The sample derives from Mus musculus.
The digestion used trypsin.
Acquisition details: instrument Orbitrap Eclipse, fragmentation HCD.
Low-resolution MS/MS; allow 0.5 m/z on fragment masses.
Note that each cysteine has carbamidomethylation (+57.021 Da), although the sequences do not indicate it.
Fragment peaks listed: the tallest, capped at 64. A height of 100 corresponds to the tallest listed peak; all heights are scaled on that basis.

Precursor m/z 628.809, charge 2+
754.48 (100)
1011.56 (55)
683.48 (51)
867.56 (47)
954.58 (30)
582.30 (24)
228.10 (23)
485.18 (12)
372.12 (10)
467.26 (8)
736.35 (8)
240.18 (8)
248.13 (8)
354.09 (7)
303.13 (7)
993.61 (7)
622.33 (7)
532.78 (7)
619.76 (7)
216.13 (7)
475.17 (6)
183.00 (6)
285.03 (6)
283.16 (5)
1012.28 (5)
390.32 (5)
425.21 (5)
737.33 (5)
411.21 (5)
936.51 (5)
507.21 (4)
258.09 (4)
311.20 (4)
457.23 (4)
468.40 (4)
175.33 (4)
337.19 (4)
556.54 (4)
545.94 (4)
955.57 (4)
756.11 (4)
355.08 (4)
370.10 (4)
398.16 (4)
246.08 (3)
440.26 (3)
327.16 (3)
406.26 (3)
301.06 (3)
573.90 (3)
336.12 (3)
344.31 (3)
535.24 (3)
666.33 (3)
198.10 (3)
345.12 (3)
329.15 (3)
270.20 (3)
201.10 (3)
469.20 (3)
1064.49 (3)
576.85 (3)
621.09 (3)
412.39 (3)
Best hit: SSAGSLATGNYTK
Confidence: almost certain
Next best: none
Modified residues: none; Theoretical neutral mass: 1255.6044 Da; Explained intensity: 67%; From protein: Uridine 5'-monophosphate synthase (Umps, P13439)
Fragment matches: 248.13 y2+; 411.21 y3+; 582.30 y5+; 683.48 y6+; 754.48 y7+; 867.56 y8+; 954.58 y9+; 1011.56 y10+; 246.08 b3+; 303.13 b4+; 390.32 b5+; 666.33 y6-NH3+; 736.35 y7-H2O+; 936.51 y9-H2O+; 993.61 y10-H2O+; 228.10 b3-H2O+; 372.12 b5-H2O+; 485.18 b6-H2O+; 955.57 y9+ isotope